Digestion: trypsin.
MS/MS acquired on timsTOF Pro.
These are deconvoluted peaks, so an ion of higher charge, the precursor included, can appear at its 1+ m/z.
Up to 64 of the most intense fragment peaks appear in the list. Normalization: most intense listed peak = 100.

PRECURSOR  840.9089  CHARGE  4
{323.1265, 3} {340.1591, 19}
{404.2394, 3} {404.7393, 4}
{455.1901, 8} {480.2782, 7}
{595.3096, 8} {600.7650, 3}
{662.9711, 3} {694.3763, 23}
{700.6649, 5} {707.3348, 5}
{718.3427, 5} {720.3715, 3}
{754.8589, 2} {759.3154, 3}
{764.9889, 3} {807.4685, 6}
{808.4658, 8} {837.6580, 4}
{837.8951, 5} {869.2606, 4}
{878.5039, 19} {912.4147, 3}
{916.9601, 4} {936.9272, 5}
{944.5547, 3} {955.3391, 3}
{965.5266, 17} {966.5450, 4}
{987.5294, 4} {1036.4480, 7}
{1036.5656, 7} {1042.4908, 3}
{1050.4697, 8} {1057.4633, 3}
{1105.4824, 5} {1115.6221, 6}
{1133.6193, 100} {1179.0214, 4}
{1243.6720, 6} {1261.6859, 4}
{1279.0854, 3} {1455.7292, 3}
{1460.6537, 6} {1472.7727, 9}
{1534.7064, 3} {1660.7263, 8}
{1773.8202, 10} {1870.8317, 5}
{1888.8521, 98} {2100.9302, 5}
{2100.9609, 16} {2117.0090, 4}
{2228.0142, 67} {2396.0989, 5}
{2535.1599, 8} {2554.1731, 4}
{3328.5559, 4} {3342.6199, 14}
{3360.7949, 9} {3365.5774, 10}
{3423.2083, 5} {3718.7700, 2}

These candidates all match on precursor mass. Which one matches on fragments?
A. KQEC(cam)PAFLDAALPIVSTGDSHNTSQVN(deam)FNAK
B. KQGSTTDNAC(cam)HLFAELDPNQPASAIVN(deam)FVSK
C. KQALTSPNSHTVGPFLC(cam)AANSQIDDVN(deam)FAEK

Answer B: KQGSTTDNAC(cam)HLFAELDPNQPASAIVN(deam)FVSK.

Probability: 98%
Peaks accounted for: 480.2782: y4 | 595.3096: y5 | 694.3763: y6 | 807.4685: y7 | 404.2394: y7^2 | 878.5039: y8 | 965.5266: y9 | 1036.5656: y10 | 1133.6193: y11 | 1261.6859: y12 | 1472.7727: y14 | 718.3427: b7 | 600.7650: b11^2 | 1460.6537: b13 | 1660.7263: b15 | 1773.8202: b16 | 1888.8521: b17 | 1050.4697: b19^2 | 700.6649: b19^3 | 2228.0142: b20 | 2396.0989: b22 | 2554.1731: b24 | 1115.6221: y11-H2O | 1243.6720: y12-H2O | 1455.7292: y14-NH3 | 1870.8317: b17-H2O | 1105.4824: b20-H2O^2 | 340.1591: PNQ internal | 455.1901: DPNQ internal